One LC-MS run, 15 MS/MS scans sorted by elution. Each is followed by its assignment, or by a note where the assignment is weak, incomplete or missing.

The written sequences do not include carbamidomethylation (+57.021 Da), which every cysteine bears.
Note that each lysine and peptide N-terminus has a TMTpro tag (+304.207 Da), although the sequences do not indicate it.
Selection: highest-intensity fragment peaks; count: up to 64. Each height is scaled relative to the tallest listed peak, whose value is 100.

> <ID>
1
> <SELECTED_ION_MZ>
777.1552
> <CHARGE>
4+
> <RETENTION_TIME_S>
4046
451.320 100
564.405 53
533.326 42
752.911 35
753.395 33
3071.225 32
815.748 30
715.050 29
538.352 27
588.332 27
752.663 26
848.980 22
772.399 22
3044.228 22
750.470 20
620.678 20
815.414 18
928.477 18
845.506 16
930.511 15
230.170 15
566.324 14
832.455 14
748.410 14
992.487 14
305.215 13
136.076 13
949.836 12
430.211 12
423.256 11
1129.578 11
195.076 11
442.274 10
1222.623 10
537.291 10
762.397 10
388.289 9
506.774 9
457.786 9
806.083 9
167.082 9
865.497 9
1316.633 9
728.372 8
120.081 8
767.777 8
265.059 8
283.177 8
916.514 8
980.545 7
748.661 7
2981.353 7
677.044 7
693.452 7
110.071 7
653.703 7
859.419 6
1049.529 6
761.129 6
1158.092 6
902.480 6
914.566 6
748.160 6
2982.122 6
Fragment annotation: 136.076 imm(Y); 305.215 whole tag; 451.320 y_1; 564.405 y_2; 566.324 b_9+++; 620.678 b_10+++; 653.703 b_11+++; 693.452 y_3; 750.470 y_4; 752.663 precursor-H3PO4++++; 752.911 precursor-H3PO4++++ 13C; 848.980 b_9++; 865.497 y_5; 930.511 b_10++; 1129.578 b_14-H3PO4++; 1158.092 b_15-H3PO4++; 1222.623 b_16-H3PO4++
Top hit: AKPVRDEYEYVS[+79.9663]DDGELK
Assignment confidence: probable, 90%
PTMs: phosphorylation on S12

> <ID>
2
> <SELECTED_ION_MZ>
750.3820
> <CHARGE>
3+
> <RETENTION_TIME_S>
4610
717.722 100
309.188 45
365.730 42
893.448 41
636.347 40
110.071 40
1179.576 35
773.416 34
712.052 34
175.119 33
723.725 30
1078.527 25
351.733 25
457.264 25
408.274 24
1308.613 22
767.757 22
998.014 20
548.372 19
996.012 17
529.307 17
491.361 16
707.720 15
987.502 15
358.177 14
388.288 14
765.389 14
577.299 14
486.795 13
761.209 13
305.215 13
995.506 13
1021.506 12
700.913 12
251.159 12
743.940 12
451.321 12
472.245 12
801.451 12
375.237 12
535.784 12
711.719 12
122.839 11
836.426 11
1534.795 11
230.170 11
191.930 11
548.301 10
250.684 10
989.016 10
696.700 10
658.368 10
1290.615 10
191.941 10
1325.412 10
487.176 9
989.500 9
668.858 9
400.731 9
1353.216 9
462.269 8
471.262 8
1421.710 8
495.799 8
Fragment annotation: 175.119 y_1; 305.215 whole tag; 309.188 b_3-H3PO4++; 358.177 b_3++; 365.730 b_4-H3PO4++; 375.237 y_3; 457.264 internal-LIET; 471.262 b_5++; 486.795 b_6-H3PO4++; 535.784 b_6++; 577.299 b_7-H2O++; 636.347 y_6; 658.368 b_10-H3PO4++; 717.722 precursor-H3PO4+++; 765.389 y_7; 836.426 y_8; 893.448 y_9; 989.016 b_17-H3PO4++; 1021.506 y_10; 1078.527 y_11; 1179.576 y_12; 1290.615 y_13-H2O; 1308.613 y_13; 1421.710 y_14; 1534.795 y_15
Top hit: RSS[+79.9663]LIETGQGAEGGFSLR
Assignment confidence: probable, 85%
Lower-ranked matches: RS[+79.9663]SLIETGQGAEGGFSLR, unlikely, 10%
The peaks do not settle the modification site.
PTMs: phosphorylation on S3

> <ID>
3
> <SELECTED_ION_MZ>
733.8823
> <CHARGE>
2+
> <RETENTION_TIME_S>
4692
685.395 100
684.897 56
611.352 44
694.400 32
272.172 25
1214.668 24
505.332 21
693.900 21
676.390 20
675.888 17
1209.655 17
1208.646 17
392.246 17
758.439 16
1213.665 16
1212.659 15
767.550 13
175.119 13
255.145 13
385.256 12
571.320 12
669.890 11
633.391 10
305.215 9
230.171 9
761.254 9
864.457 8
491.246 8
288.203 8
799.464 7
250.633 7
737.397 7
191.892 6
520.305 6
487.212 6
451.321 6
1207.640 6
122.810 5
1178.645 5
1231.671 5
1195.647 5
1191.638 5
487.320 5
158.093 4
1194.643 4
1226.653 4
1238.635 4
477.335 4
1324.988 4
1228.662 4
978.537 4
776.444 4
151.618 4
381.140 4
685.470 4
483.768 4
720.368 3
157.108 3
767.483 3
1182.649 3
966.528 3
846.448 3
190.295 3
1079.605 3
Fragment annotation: 157.108 y_1-H2O; 158.093 y_1-NH3; 175.119 y_1; 255.145 y_2-NH3; 272.172 y_2; 305.215 whole tag; 385.256 y_3; 392.246 b_1; 477.335 a_2; 487.320 b_2-H2O; 505.332 b_2; 611.352 y_5; 684.897 precursor-H3PO4++; 758.439 b_5-H3PO4; 864.457 y_8-H3PO4
Top hit: SLPSS[+79.9663]PELPR
Assignment confidence: probable, 90%
Lower-ranked matches: SLPS[+79.9663]SPELPR, unlikely, 10%
The peaks do not settle the modification site.
PTMs: phosphorylation on S5

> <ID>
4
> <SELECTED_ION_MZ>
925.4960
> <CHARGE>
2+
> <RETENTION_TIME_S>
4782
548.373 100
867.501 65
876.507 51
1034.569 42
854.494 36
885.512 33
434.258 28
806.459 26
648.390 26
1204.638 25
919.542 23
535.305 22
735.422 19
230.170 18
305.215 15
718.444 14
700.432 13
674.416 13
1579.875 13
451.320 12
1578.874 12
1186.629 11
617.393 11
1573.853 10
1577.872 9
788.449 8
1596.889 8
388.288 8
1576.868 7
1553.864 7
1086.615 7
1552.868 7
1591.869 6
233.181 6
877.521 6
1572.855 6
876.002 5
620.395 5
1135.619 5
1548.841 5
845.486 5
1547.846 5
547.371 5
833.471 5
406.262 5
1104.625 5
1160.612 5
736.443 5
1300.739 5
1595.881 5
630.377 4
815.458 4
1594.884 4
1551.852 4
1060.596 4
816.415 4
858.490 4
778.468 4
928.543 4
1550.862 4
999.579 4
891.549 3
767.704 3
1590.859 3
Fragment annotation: 305.215 whole tag; 406.262 a_1; 434.258 b_1; 451.320 y_1; 535.305 b_2; 548.373 y_2; 617.393 y_3-H3PO4; 620.395 a_3; 630.377 b_3-H2O; 648.390 b_3; 718.444 y_4-H3PO4; 735.422 b_4; 778.468 a_5; 788.449 b_5-H2O; 806.459 b_5; 816.415 y_4; 833.471 y_5-H3PO4; 876.507 precursor-H3PO4++; 891.549 a_6; 919.542 b_6; 1034.569 b_7; 1104.625 y_8-H3PO4; 1135.619 b_8; 1204.638 b_9-H3PO4
Top hit: ETISAIDTS[+79.9663]PK
Assignment confidence: confident, 99%
PTMs: phosphorylation on S9

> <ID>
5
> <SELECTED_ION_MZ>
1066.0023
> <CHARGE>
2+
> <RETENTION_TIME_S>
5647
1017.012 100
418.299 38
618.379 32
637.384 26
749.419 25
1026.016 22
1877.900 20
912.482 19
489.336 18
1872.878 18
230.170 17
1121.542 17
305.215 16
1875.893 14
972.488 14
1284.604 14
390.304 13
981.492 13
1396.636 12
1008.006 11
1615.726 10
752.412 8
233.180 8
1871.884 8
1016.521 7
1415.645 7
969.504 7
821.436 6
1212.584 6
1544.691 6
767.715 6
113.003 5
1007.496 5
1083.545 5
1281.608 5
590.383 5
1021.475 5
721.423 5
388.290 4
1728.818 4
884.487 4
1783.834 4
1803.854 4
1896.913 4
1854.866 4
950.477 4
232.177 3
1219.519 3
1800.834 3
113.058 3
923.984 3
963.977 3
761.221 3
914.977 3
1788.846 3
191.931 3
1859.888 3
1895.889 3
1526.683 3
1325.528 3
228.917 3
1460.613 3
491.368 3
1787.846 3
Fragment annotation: 305.215 whole tag; 390.304 a_1; 418.299 b_1; 489.336 b_2; 590.383 a_3; 618.379 b_3; 637.384 y_3; 721.423 a_4; 749.419 b_4; 752.412 y_4; 821.436 y_5-H3PO4; 884.487 a_5; 912.482 b_5; 914.977 b_12-H3PO4++; 950.477 y_6-H3PO4; 969.504 b_6; 972.488 b_13-H3PO4++; 1007.496 y_7-H3PO4; 1017.012 precursor-H3PO4++; 1021.475 b_13++; 1083.545 b_8; 1121.542 y_9-H3PO4; 1212.584 b_9; 1219.519 y_9; 1281.608 b_10-H3PO4; 1284.604 y_10-H3PO4; 1396.636 b_11-H3PO4; 1415.645 y_11-H3PO4; 1544.691 y_12-H3PO4; 1615.726 y_13-H3PO4
Top hit: LAEMYGGGES[+79.9663]DKDA
Assignment confidence: confident, 99%
PTMs: phosphorylation on S10

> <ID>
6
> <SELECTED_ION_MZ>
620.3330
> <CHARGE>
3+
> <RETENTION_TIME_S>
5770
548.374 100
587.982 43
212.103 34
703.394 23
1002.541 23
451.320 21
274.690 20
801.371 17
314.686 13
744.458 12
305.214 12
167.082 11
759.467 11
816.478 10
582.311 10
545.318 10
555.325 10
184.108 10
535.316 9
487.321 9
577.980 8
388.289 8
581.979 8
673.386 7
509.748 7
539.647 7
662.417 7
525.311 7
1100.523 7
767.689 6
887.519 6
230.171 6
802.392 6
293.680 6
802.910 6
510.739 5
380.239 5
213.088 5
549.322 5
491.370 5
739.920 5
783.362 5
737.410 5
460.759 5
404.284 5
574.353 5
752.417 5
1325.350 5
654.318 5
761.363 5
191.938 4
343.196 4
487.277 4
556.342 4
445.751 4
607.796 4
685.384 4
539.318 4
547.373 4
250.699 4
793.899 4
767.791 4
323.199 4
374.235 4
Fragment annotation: 184.108 internal-PN-CO; 212.103 internal-PN; 213.088 internal-DP; 274.690 y_2++; 305.214 whole tag; 323.199 y_3-NH3++; 380.239 y_4++; 451.320 y_1; 487.321 b_2-H3PO4; 548.374 y_2; 574.353 b_3-H3PO4; 654.318 b_3-H2O; 662.417 y_3; 685.384 y_10-H2O++; 703.394 b_4-H3PO4; 759.467 y_4; 783.362 b_4-H2O; 801.371 b_4; 816.478 b_5-H3PO4; 887.519 b_6-H3PO4; 1002.541 b_7-H3PO4; 1100.523 b_7
Top hit: S[+79.9663]LSELADPNPK
Assignment confidence: probable, 95%
PTMs: phosphorylation on S1

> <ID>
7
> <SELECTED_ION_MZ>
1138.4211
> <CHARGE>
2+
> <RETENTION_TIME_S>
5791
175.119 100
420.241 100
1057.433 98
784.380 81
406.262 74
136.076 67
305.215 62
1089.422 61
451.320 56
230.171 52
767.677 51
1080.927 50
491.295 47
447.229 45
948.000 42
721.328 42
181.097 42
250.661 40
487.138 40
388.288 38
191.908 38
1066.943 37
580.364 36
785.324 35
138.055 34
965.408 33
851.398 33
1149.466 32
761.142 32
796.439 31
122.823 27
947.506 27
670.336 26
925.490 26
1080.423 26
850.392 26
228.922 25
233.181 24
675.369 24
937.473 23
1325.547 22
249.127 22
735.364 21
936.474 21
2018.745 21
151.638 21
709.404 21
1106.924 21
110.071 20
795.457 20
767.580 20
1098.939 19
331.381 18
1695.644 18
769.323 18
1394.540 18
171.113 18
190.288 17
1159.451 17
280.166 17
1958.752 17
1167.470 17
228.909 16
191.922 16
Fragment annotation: 175.119 y_1; 305.215 whole tag; 420.241 b_1; 721.328 y_6-CH4SO; 735.364 b_3; 785.324 y_6; 850.392 b_4; 1080.423 y_9-CH4SO; 1089.422 precursor-H3PO4++; 1149.466 b_7-H3PO4
Top hit: DWEDDS[+79.9663]DEDM[+15.9949]SNFDR
Assignment confidence: probable, 90%
Lower-ranked matches: DWEDDSDEDM[+15.9949]S[+79.9663]NFDR, unlikely, 5%
The peaks do not settle the modification site.
PTMs: phosphorylation on S6 and oxidation on M10

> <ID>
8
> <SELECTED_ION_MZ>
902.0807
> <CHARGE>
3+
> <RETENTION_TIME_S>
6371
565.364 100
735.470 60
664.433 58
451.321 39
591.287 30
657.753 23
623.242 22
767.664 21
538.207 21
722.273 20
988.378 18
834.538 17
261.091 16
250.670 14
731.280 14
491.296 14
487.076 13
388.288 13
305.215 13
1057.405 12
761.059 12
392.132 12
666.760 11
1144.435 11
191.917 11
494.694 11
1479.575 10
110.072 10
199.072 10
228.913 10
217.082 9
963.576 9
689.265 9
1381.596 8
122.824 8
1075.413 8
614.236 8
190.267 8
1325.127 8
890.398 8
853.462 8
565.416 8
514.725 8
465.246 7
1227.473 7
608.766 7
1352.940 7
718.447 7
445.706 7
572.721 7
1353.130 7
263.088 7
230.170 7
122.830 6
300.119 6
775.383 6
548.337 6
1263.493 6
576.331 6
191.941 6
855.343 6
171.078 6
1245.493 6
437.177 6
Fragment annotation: 199.072 internal-SE-H2O; 217.082 internal-SE; 261.091 internal-EM; 263.088 internal-MM; 300.119 internal-PSD; 305.215 whole tag; 392.132 internal-EMM; 451.321 y_1; 465.246 b_1; 548.337 y_2-NH3; 565.364 y_2; 591.287 b_3-H3PO4; 664.433 y_3; 689.265 b_3; 718.447 y_4-NH3; 735.470 y_4; 834.538 y_5; 855.343 b_5-H2O; 890.398 b_6-H3PO4; 963.576 y_6; 988.378 b_6; 1057.405 b_7-H2O; 1075.413 b_7; 1144.435 b_8-H2O; 1263.493 b_9; 1381.596 b_11-H3PO4; 1479.575 b_11
Top hit: CGS[+79.9663]PSDSSTSEMMEVAVNK
Assignment confidence: confident, 99%
PTMs: phosphorylation on S3

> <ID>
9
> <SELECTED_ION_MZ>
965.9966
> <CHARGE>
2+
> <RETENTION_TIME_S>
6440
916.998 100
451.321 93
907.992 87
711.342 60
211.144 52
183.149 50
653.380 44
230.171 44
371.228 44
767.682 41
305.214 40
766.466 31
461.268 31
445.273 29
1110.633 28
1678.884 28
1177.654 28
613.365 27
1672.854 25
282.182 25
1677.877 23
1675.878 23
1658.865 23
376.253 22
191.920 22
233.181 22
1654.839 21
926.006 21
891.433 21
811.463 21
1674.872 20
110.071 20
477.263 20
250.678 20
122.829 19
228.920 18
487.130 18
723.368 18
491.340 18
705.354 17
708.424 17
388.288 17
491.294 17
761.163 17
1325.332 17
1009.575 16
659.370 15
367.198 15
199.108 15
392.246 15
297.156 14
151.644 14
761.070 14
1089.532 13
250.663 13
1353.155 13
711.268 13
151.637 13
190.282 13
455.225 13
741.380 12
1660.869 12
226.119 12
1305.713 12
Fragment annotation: 305.214 whole tag; 392.246 b_1; 451.321 y_1; 461.268 b_2-H3PO4; 653.380 y_3; 723.368 b_4-H3PO4; 766.466 y_4; 916.998 precursor-H3PO4++; 1110.633 y_8
Top hit: SS[+79.9663]FDGSSLLSDK
Assignment confidence: likely, 80%

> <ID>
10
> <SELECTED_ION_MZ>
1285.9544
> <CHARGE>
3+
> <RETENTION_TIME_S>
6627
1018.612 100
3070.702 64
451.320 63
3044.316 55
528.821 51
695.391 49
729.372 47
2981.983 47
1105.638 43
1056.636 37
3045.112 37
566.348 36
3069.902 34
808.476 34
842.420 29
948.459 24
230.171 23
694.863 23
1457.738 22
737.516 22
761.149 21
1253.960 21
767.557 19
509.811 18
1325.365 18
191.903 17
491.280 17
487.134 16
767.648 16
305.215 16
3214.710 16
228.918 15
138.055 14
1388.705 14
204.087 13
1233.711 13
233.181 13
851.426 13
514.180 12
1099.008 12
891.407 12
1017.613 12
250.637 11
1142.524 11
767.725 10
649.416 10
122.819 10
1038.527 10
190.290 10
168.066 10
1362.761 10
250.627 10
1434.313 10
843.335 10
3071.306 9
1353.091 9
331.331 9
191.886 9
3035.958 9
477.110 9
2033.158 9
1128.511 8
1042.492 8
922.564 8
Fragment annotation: 305.215 whole tag; 451.320 y_1; 509.811 y_6++; 514.180 internal-PDGED; 566.348 y_2; 695.391 y_3; 737.516 b_1; 808.476 y_4; 1018.612 y_6; 1038.527 y_16++; 1105.638 y_7; 1233.711 y_8; 1362.761 y_9; 3044.316 y_24-H2O
Top hit: KGFNGCDS[+79.9663]PEPDGEDSLEQSPLLEDK
Assignment confidence: probable, 85%
PTMs: phosphorylation on S8

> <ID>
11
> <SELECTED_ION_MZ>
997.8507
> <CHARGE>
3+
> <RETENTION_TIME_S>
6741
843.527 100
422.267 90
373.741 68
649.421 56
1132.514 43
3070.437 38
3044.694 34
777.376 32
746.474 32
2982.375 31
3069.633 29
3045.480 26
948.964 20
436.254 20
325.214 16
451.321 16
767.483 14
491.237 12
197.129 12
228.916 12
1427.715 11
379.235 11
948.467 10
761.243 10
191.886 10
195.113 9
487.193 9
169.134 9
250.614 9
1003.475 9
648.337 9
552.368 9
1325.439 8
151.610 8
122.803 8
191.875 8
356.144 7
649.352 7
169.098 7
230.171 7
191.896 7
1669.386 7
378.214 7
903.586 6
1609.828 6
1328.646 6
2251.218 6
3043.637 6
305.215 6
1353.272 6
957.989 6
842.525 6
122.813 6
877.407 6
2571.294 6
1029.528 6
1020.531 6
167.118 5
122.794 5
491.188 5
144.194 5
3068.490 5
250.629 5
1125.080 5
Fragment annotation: 167.118 internal-PP-CO; 169.098 internal-PA; 169.134 internal-PV-CO; 195.113 internal-PP; 197.129 internal-PV; 305.215 whole tag; 325.214 y_3++; 356.144 internal-EPE; 373.741 y_4++; 422.267 y_5++; 436.254 b_1; 451.321 y_1; 552.368 y_2; 648.337 b_3; 649.421 y_3; 746.474 y_4; 777.376 b_4; 843.527 y_5; 1003.475 b_6; 1132.514 b_7; 1328.646 b_9; 1427.715 b_10
Top hit: MPDEPEEPVVTVSS[+79.9663]PAVPPPTK
Assignment confidence: likely, 75%
Lower-ranked matches: MPDEPEEPVVTVS[+79.9663]SPAVPPPTK, unlikely, 15%; MPDEPEEPVVT[+79.9663]VSSPAVPPPTK, unlikely, 5%
The peaks do not settle the modification site.

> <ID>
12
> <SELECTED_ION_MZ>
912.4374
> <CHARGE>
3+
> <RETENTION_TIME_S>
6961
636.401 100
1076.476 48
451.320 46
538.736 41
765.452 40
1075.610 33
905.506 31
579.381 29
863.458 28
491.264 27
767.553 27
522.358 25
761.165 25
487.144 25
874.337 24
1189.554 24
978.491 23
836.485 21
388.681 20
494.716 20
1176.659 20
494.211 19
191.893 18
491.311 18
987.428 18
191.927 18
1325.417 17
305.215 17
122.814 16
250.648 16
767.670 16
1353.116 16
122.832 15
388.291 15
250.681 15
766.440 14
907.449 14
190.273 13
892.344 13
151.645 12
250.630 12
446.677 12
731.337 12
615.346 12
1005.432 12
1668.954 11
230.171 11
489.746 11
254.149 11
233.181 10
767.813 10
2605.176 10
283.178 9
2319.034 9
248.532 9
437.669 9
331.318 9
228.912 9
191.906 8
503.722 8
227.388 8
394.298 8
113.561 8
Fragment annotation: 305.215 whole tag; 451.320 y_1; 522.358 y_2; 579.381 y_3; 636.401 y_4; 765.452 y_5; 836.485 y_6; 874.337 b_5-H2O; 892.344 b_5; 905.506 y_7-H3PO4; 907.449 b_6-H3PO4; 978.491 b_7-H3PO4; 987.428 b_6-H2O; 1005.432 b_6; 1075.610 y_9-H3PO4; 1076.476 b_7; 1176.659 y_10-H3PO4; 1189.554 b_8
Top hit: GS[+79.9663]M[+15.9949]ESLALSNATGLS[+79.9663]AEGGAK
Assignment confidence: probable, 95%
PTMs: phosphorylation on S2, oxidation on M3 and phosphorylation on S15

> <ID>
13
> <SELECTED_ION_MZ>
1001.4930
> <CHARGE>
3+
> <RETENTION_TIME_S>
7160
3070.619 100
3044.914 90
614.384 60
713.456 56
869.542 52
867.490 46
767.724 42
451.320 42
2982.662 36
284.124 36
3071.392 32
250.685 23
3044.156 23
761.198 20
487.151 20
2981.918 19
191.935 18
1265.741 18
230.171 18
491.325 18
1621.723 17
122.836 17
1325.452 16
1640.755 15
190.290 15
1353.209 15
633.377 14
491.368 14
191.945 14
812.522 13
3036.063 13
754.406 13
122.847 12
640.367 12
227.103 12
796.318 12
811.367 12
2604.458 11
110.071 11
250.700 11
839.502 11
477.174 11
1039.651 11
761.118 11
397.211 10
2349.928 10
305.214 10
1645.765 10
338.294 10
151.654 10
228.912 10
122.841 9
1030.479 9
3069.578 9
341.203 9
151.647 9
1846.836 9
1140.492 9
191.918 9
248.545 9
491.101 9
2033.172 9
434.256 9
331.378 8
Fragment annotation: 284.124 internal-PEG; 305.214 whole tag; 397.211 internal-PEGL; 451.320 y_1; 614.384 y_2; 633.377 y_9++; 640.367 b_3; 713.456 y_3; 754.406 b_5; 812.522 y_4; 867.490 b_6; 869.542 y_5; 1039.651 y_7; 1265.741 y_9
Top hit: ATYGGLSS[+79.9663]EDENEPEGLGVVYK
Assignment confidence: possible, 45%
Lower-ranked matches: ATYGGLS[+79.9663]SEDENEPEGLGVVYK, possible, 45%
The peaks do not settle the modification site.

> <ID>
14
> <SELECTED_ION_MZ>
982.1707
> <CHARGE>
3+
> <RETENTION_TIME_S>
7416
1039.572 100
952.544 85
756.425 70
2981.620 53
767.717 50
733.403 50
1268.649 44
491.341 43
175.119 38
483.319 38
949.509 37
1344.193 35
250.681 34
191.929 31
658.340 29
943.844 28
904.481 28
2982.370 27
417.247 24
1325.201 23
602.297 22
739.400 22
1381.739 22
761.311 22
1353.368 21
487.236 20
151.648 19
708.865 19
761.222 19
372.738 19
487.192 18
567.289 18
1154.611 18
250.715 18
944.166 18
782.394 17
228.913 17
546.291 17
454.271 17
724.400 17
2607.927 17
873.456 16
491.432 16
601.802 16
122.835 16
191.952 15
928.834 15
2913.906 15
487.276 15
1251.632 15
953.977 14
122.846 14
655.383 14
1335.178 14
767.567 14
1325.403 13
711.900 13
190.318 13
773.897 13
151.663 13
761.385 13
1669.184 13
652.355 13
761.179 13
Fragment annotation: 175.119 y_1; 372.738 b_4-H3PO4++; 417.247 y_3; 454.271 b_5-H3PO4++; 546.291 y_4; 567.289 b_6++; 601.802 b_7-H2O++; 602.297 b_7-NH3++; 658.340 b_8-H2O++; 708.865 b_9-H2O++; 733.403 b_10-H3PO4++; 739.400 y_6-NH3; 756.425 y_6; 782.394 b_10++; 904.481 b_13-H3PO4++; 949.509 precursor-H3PO4+++; 952.544 y_8; 1039.572 y_9; 1154.611 y_10; 1251.632 y_11-NH3; 1268.649 y_11; 1381.739 y_12
Top hit: IRTS[+79.9663]YQSLTELNDSPVPLELER
Assignment confidence: likely, 80%
Lower-ranked matches: IRT[+79.9663]SYQSLTELNDSPVPLELER, unlikely, 20%
The peaks do not settle the modification site.

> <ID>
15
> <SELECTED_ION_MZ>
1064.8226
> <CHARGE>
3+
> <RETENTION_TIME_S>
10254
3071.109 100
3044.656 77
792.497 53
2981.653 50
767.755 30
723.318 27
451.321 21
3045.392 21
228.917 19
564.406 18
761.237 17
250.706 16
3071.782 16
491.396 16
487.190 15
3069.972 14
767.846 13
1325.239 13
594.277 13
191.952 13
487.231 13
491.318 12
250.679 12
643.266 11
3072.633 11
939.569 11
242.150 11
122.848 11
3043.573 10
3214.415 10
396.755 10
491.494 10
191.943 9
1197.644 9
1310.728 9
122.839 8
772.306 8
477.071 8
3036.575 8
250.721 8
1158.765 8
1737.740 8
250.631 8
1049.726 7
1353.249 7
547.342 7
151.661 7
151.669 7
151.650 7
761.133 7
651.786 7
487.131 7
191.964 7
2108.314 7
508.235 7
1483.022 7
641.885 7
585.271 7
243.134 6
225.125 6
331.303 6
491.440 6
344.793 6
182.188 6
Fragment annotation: 396.755 y_4++; 451.321 y_1; 547.342 b_2; 564.406 y_2; 792.497 y_4; 939.569 y_5; 1197.644 y_7; 1310.728 y_8
Top hit: ELS[+79.9663]EES[+79.9663]EDEELQLEEFPMLK
Assignment confidence: probable, 90%
PTMs: phosphorylation on S3 and phosphorylation on S6

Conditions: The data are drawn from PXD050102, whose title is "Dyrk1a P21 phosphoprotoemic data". The origin of the sample is Mus musculus. Whole brains snap-frozen, trypsin-digested, fractionated by solid-phase extraction; phosphopeptides enriched by site-specific antibody immunoaffinity (protein A beads); LC-MS/MS on Orbitrap Fusion. Sample details: material: whole brain; time: postnatal day 21; extract: phosphopeptide immunoaffinity enrichment. Cleavage enzyme: trypsin. Acquisition: HCD on Orbitrap Fusion.